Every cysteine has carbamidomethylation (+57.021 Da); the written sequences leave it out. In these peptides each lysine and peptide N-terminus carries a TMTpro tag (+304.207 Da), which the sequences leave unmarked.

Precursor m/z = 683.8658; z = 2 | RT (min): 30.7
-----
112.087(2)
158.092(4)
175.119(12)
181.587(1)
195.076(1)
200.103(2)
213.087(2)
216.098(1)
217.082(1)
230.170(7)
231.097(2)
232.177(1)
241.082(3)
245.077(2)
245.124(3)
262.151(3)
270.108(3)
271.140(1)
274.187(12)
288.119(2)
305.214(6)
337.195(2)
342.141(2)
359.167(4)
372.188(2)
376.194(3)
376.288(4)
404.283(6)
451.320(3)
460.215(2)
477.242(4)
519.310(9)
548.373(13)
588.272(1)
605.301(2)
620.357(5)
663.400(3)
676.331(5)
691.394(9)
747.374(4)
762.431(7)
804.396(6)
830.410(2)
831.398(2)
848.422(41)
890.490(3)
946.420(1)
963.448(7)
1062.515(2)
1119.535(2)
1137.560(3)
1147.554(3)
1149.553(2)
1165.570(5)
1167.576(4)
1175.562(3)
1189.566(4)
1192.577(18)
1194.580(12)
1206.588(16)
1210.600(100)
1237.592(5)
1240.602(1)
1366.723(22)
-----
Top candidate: VDTAAQTNSR
Match confidence: confident, 99%
Theoretical neutral mass: 1365.7173 Da
Precursor error: -0.2 ppm
Species: Mus musculus
Measured neutral mass: 1365.717 Da
Residues whose order the peaks leave open: none
Peak assignments:
-----
112.087(2) immonium R-NH3
158.092(4) y1-NH3
175.119(12) y1
181.587(1) none
195.076(1) none
200.103(2) none
213.087(2) none
216.098(1) none
217.082(1) none
230.170(7) none
231.097(2) none
232.177(1) none
241.082(3) none
245.077(2) none
245.124(3) y2-NH3
262.151(3) y2
270.108(3) internal-DTA-H2O
271.140(1) internal-AAQ
274.187(12) none
288.119(2) internal-DTA
305.214(6) intact tag
337.195(2) none
342.141(2) none
359.167(4) y3-NH3
372.188(2) internal-TAAQ
376.194(3) y3
376.288(4) a1
404.283(6) b1
451.320(3) none
460.215(2) y4-NH3
477.242(4) y4
519.310(9) b2
548.373(13) none
588.272(1) y5-NH3
605.301(2) y5
620.357(5) b3
663.400(3) a4
676.331(5) y6
691.394(9) b4
747.374(4) y7
762.431(7) b5
804.396(6) none
830.410(2) y8-H2O
831.398(2) y8-NH3
848.422(41) y8
890.490(3) b6
946.420(1) y9-NH3
963.448(7) y9
1062.515(2) none
1119.535(2) none
1137.560(3) none
1147.554(3) none
1149.553(2) none
1165.570(5) none
1167.576(4) none
1175.562(3) none
1189.566(4) none
1192.577(18) none
1194.580(12) none
1206.588(16) none
1210.600(100) none
1237.592(5) none
1240.602(1) none
1366.723(22) p
-----

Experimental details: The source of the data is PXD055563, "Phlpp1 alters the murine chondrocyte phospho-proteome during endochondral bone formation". The sample originates from Mus musculus. Sample details: material: chondrocytes; extract: total protein (unenriched); fraction: 06. Proteins were proteolysed with trypsin. The instrument was Orbitrap Fusion Lumos.